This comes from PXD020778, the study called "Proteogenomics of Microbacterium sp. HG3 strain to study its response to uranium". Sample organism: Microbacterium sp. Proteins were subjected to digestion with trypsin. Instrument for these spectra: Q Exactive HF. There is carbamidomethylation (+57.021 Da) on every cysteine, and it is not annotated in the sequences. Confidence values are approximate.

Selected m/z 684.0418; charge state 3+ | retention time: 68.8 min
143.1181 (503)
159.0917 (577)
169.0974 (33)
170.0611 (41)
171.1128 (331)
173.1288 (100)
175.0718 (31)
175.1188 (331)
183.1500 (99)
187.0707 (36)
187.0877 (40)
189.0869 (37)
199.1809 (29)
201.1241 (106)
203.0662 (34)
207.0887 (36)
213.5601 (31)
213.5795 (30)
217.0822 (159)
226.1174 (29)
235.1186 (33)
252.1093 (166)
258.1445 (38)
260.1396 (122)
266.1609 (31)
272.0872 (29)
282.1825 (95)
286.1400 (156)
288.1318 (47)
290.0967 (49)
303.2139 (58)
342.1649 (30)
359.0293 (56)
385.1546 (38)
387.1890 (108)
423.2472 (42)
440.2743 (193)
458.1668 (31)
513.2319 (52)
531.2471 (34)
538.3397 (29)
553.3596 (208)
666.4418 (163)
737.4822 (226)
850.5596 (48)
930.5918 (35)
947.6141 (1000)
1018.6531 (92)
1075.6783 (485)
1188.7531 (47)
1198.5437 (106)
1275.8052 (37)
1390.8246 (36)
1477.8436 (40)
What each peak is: {"143.1181": "a2+", "159.0917": "Imm-W", "169.0974": "AP internal", "171.1128": "b2+", "173.1288": "SL-CO internal", "175.0718": "SD-CO internal", "175.1188": "y1+", "187.0707": "AD internal", "189.0869": "DT-CO internal", "201.1241": "SL internal", "203.0662": "SD internal", "217.0822": "DT internal", "226.1174": "GAP internal", "258.1445": "a3+", "266.1609": "HK internal", "272.0872": "SDS-H2O internal", "282.1825": "APL internal", "286.1400": "b3+", "290.0967": "SDS internal", "303.2139": "y2+", "387.1890": "b4+", "423.2472": "y3-NH3+", "440.2743": "y3+", "538.3397": "y10++", "553.3596": "y4+", "666.4418": "y5+", "737.4822": "y6+", "850.5596": "y7+", "930.5918": "y8-NH3+", "947.6141": "y8+", "1018.6531": "y9+", "1075.6783": "y10+", "1188.7531": "y11+", "1275.8052": "y12+", "1390.8246": "y13+", "1477.8436": "y14+"}
Ranking:
#1 VADTWSDSLGAPLAIIHKR 0.99
Intensity explained: 84%